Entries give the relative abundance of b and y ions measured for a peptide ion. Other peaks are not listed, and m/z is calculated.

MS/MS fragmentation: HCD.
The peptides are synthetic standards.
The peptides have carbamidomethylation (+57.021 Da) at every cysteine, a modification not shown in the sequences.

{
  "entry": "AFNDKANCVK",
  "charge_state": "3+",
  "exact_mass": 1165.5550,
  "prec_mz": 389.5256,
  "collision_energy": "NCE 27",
  "mass_to_charge": [147.113, 219.113, 246.181, 360.197, 417.711, 474.732, 520.255, 548.266, 591.292, 719.387, 834.414],
  "y": [59, 12, 8, 17, 22, 100, 29, 48, 30, 22, 10],
  "ann": ["y1", "b2", "y2", "y6^2+", "y7^2+", "y8^2+", "y4", "y9^2+", "y5", "y6", "y7"]
}

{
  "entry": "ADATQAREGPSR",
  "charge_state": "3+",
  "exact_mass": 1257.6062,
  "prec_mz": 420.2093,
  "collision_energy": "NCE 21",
  "mass_to_charge": [187.071, 258.108, 386.707, 450.736, 501.260, 536.778, 594.292],
  "y": [19, 2, 10, 18, 34, 100, 51],
  "ann": ["b2", "b3", "y7^2+", "y8^2+", "y9^2+", "y10^2+", "y11^2+"]
}

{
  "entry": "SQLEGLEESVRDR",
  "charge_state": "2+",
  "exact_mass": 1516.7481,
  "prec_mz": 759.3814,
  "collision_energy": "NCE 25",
  "mass_to_charge": [175.119, 216.098, 329.182, 458.225, 530.773, 632.347, 651.836, 761.390, 886.415, 1343.644],
  "y": [89, 32, 12, 8, 100, 15, 24, 10, 10, 100],
  "ann": ["y1", "b2", "b3", "b4", "y9^2+", "y5", "y11^2+", "y6", "b8", "b12"]
}

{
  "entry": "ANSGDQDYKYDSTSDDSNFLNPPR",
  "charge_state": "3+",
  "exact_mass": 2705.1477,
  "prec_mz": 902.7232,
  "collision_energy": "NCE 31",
  "mass_to_charge": [175.119, 186.087, 272.172, 273.119, 369.224, 445.168, 483.267, 596.352, 688.253, 743.420, 824.324, 851.317, 857.463, 928.427, 944.495, 1055.909, 1059.522, 1131.501, 1142.475, 1174.549, 1217.525, 1257.502, 1261.041, 1261.581, 1362.628, 1449.661, 1564.687, 1727.751],
  "y": [13, 18, 8, 4, 100, 4, 32, 31, 4, 22, 2, 2, 14, 4, 16, 3, 12, 2, 3, 13, 3, 3, 5, 20, 4, 4, 3, 4],
  "ann": ["y1", "b2", "y2", "b3", "y3", "b5", "y4", "y5", "b7", "y6", "b15^2+", "b8", "y7", "y16^2+", "y8", "b19^2+", "y9", "y19^2+", "b10", "y10", "y21^2+", "b11", "y22^2+", "y11", "y12", "y13", "y14", "y15"]
}

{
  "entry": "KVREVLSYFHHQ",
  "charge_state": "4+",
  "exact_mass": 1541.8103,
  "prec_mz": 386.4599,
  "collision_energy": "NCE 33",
  "mass_to_charge": [147.076, 211.101, 228.171, 284.135, 284.635, 363.237, 366.167, 406.753, 409.683, 421.194, 439.223, 472.246, 513.314, 561.819, 568.263, 731.326, 812.499, 818.358, 975.562, 1122.631],
  "y": [100, 5, 5, 73, 11, 9, 9, 7, 9, 45, 3, 9, 4, 2, 22, 7, 3, 12, 2, 5],
  "ann": ["y1", "y3^2+", "b2", "y2", "y4^2+", "b6^2+", "y5^2+", "b7^2+", "y6^2+", "y3", "y10^3+", "y11^3+", "b4", "b9^2+", "y4", "y5", "b7", "y6", "b8", "b9"]
}

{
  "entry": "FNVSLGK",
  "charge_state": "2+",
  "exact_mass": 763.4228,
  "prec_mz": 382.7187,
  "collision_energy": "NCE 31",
  "mass_to_charge": [147.113, 204.134, 262.119, 317.218, 361.187, 404.250, 448.219, 503.319, 617.362],
  "y": [20, 100, 50, 41, 3, 65, 1, 45, 38],
  "ann": ["y1", "y2", "b2", "y3", "b3", "y4", "b4", "y5", "y6"]
}

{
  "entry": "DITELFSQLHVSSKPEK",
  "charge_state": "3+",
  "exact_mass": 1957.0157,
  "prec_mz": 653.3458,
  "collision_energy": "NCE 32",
  "mass_to_charge": [147.113, 187.108, 229.118, 330.166, 373.208, 456.251, 459.209, 620.338, 675.367, 693.872, 719.361, 750.414, 774.436, 814.936, 865.460, 911.495, 1024.579, 1239.669],
  "y": [78, 12, 89, 21, 62, 11, 14, 49, 43, 100, 12, 74, 27, 39, 94, 32, 12, 10],
  "ann": ["y1", "y3^2+", "b2", "b3", "y3", "y8^2+", "b4", "y11^2+", "y6", "y12^2+", "b6", "y13^2+", "y7", "y14^2+", "y15^2+", "y8", "y9", "y11"]
}

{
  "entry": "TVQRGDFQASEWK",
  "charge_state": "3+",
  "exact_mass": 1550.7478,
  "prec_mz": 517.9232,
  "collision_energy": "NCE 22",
  "mass_to_charge": [147.113, 201.123, 243.145, 275.137, 310.656, 329.169, 333.192, 374.685, 402.704, 448.219, 462.235, 466.733, 485.283, 502.251, 545.767, 549.267, 610.289, 612.294, 620.304, 657.331, 676.323, 725.857, 748.362, 804.400, 895.431, 932.458, 1003.496, 1067.479, 1219.570],
  "y": [1, 14, 1, 1, 1, 2, 5, 2, 3, 2, 2, 10, 1, 4, 1, 10, 1, 5, 25, 5, 100, 7, 4, 6, 1, 2, 1, 1, 1],
  "ann": ["y1", "b2", "b4^2+", "y4^2+", "y5^2+", "b6^2+", "y2", "y6^2+", "b7^2+", "y7^2+", "y3", "b8^2+", "b4", "b9^2+", "b10^2+", "y4", "b11^2+", "y10^2+", "y5", "b6", "y11^2+", "y12^2+", "y6", "b7", "y7", "b8", "b9", "y9", "b11"]
}

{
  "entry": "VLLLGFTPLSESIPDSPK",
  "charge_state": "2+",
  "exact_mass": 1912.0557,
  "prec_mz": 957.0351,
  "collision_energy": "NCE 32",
  "mass_to_charge": [147.113, 213.160, 244.166, 326.244, 331.198, 439.328, 496.349, 543.277, 585.306, 643.418, 656.361, 743.393, 872.436, 959.468, 1072.552, 1169.605, 1270.652, 1417.721, 1474.742, 1587.826, 1700.911],
  "y": [3, 79, 11, 51, 12, 4, 4, 100, 7, 3, 9, 10, 4, 13, 5, 64, 22, 13, 30, 5, 3],
  "ann": ["y1", "b2", "y2", "b3", "y3", "b4", "b5", "y5", "y11^2+", "b6", "y6", "y7", "y8", "y9", "y10", "y11", "y12", "y13", "y14", "y15", "y16"]
}